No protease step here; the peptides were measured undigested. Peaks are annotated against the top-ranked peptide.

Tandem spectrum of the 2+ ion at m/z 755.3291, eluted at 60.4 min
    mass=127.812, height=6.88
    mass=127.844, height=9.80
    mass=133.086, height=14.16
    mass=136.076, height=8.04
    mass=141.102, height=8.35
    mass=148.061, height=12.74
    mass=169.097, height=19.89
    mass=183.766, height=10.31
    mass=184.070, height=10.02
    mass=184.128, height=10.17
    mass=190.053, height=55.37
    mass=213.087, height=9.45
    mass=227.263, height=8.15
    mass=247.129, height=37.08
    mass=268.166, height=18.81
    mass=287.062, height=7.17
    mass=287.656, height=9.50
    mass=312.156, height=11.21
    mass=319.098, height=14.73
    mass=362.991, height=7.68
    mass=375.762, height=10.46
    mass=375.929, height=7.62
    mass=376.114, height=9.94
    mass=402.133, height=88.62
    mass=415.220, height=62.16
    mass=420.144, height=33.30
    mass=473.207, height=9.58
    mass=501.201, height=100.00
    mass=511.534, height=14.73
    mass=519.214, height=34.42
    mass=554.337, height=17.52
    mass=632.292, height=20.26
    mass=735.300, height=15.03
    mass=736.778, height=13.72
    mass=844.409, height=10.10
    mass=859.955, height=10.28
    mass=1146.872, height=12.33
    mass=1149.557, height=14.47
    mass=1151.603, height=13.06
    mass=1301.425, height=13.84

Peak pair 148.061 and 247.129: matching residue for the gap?
The peaks are 99.068 apart, matching valine (V) with residue mass 99.068.

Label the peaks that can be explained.
  501.201 b4-H2O
  402.133 b3-H2O
  415.220 y4
  190.053 b1
  247.129 y2
  519.214 b4
  420.144 b3
  632.292 b5
  169.097 PA internal
  268.166 PAV internal
  319.098 b2
  148.061 y1
  141.102 PA-CO internal

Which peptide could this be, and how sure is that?
(ac)-M(ox)ETVISSDSSPAVE
Chance of being right: 99%
Not ruled out: nothing close

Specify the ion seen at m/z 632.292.
The signal at m/z 632.292 is annotated b5: the first 5 residues (METVI), charge 1+.

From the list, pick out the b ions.
b1, b2, b3, b4 and b5.